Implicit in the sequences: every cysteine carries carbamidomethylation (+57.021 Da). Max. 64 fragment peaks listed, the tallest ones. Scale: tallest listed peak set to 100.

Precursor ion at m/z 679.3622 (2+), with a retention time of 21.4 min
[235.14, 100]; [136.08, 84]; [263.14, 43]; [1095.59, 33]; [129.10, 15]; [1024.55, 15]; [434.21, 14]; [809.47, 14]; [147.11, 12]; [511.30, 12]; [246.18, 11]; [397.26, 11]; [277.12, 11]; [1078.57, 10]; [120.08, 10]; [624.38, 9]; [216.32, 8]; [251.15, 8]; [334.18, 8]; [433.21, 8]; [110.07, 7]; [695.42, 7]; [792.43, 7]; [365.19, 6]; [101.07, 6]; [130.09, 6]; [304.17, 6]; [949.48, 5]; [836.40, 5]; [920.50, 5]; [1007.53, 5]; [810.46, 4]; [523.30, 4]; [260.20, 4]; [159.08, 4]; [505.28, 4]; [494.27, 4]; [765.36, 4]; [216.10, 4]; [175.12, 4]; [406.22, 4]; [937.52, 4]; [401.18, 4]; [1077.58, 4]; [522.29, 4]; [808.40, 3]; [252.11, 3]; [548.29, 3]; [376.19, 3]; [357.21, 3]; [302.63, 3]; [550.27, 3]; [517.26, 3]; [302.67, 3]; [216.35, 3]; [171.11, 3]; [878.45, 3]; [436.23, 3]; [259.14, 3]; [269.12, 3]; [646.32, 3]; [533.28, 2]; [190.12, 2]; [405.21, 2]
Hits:
- YVASQNALNHLK: 0.99
Molecular formula: C60H96N18O18
Monoisotopic mass: 1356.7150 Da
Mass error: -3.8 ppm
Explained intensity: 75%
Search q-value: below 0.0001
Protein: Paramyosin (EmuJ_000763300, A0A068YCY6)
Position in protein: 470-481
Organism: Echinococcus multilocularis
Measured neutral mass: 1356.710 Da
Residues whose order the peaks leave open: Y1-V2
Explained peaks:
101.07  Q immonium
110.07  H immonium
129.10  y1-H2O
130.09  y1-NH3
136.08  Y immonium
147.11  y1
159.08  int(AS)
171.11  int(VA)
216.10  int(SQ)
235.14  a2
251.15  int(HL)
252.11  int(NH)
260.20  y2
263.14  b2
334.18  b3
365.19  int(LNH)
397.26  y3
401.18  int(ASQN)
436.23  int(ALNH)
494.27  y4-NH3
511.30  y4
548.29  y10^2
624.38  y5
695.42  y6
792.43  y7-NH3
809.47  y7
920.50  y8-NH3
937.52  y8
1007.53  y9-NH3
1024.55  y9
1077.58  y10-H2O
1078.57  y10-NH3
1095.59  y10

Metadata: The analysed material came from Echinococcus multilocularis. Conditions of this sample: material: metacestode vesicle tissue; method: nanoLC C18, Q Exactive, data-dependent label-free. Proteins were digested with trypsin. The fragments were produced by HCD.